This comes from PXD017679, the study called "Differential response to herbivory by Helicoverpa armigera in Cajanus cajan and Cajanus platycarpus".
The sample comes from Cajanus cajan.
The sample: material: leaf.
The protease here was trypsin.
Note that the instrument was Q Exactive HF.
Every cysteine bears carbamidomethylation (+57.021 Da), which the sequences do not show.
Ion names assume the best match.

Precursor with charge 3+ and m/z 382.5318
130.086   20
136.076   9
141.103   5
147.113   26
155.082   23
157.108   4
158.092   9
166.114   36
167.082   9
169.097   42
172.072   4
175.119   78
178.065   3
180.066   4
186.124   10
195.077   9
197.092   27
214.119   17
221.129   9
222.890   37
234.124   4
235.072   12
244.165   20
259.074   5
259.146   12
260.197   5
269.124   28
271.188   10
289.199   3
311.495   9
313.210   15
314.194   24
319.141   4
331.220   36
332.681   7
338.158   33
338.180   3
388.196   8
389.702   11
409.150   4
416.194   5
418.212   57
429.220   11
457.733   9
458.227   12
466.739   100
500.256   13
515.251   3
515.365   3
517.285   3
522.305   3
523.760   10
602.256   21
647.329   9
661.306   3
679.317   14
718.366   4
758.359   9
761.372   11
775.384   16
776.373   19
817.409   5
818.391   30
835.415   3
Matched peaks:
mz,ion
155.082,int PG
157.108,y1-H2O
158.092,y1-NH3
166.114,y2^2
172.072,int GN
175.119,y1
186.124,a2
197.092,b2-NH3
214.119,b2
259.146,y4^2
269.124,int NPG
311.495,y8^3
313.210,y2-H2O
314.194,y2-NH3
319.141,int GNF
331.220,y2
332.681,y5^2
389.702,y6^2
416.194,int PGNF
418.212,y7^2
429.220,y3-NH3
457.733,y8-H2O^2
458.227,y8-NH3^2
466.739,y8^2
500.256,y4-NH3
515.251,y9-NH3^2
517.285,y4
523.760,y9^2
602.256,int PGNFAD
647.329,y5-NH3
761.372,y6-NH3
817.409,y7-H2O
818.391,y7-NH3
835.415,y7
Possible identities:
  VNPGNFADRR, 0.99
Mods: none
Chemical formula: C48H76N18O15
Calculated monoisotopic mass: 1144.5738 Da
Mass error: -0.2 ppm
Explained intensity: 65%
Bond coverage: 8 of 9
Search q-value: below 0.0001
From protein: 4-hydroxy-3-methylbut-2-en-1-yl diphosphate synthase (ferredoxin), chloroplastic (KK1_038311, A0A151RCK5)
Position in protein: 186-195
Observed mass: 1144.574 Da
Stretches of unproven order: A7-D8